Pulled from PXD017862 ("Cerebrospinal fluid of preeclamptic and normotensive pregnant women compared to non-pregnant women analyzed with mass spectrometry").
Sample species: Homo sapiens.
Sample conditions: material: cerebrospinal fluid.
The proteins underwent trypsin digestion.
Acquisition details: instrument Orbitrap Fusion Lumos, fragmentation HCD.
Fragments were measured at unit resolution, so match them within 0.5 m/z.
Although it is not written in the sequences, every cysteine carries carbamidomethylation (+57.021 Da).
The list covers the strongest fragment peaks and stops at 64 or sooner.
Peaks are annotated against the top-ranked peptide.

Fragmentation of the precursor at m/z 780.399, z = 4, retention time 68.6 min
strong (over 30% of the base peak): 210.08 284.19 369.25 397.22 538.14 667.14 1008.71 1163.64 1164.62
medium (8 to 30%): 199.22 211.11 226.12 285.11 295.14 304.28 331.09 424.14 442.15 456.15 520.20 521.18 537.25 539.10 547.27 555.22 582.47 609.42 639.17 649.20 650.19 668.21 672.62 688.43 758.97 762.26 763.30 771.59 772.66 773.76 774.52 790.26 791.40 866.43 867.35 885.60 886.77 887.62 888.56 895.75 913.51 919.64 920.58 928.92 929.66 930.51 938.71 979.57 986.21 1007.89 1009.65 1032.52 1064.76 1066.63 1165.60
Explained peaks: none
Peptide call: unidentified